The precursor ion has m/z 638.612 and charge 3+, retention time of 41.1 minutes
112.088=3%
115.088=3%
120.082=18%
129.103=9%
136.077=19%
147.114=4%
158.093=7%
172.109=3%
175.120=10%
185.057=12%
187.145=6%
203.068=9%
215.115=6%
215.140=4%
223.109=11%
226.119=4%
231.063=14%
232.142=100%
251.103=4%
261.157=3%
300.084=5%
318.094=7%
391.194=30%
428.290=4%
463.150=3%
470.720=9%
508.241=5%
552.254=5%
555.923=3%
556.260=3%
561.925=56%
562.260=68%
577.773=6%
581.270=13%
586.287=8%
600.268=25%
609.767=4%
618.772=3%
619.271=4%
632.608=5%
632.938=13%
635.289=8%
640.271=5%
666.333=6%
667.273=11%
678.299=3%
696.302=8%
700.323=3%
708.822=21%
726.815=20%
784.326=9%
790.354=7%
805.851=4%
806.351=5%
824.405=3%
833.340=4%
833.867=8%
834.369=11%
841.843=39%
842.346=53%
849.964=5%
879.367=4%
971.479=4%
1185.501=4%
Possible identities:
  DDSYFDRYRDSFDGR (0.99)
Molecular formula: C82H112N24O30; Calculated monoisotopic mass: 1912.7976 Da; Cleavages seen: 10 of 14; From protein: Nuclear receptor coactivator 5 (NCOA5, Q9HCD5); Location: 141-155; Protein's organism: Homo sapiens; Observed mass: 1912.814 Da
Peak identities: 175.120 [y1], 232.142 [y2], 581.270 [y5], 696.302 [y6], 508.241 [y8++], 586.287 [y9++], 561.925 [y13+++], 600.268 [y14+++], 231.063 [b2], 318.094 [b3], 609.767 [b9++], 667.273 [b10++], 784.326 [b12++], 841.843 [b13++], 158.093 [y1-NH3], 215.115 [y2-NH3], 577.773 [y9-NH3++], 635.289 [y10-NH3++], 708.822 [y11-NH3++], 790.354 [y12-NH3++], 833.867 [y13-NH3++], 300.084 [b3-H2O], 463.150 [b4-H2O], 833.340 [b13-NH3++], 203.068 [a2], 632.608 [p-H2O+++], 632.938 [p-NH3+++], 223.109 [int. SY-CO], 251.103 [int. SY], 112.088 [R-NH3 immonium], 120.082 [F immonium], 136.077 [Y immonium], 562.260 [y13+++ 13C], 834.369 [y13-NH3++ 13C], 842.346 [b13++ 13C]

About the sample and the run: The specimen is from Homo sapiens. The sample was digested using trypsin. Tandem mass spectra were obtained by HCD.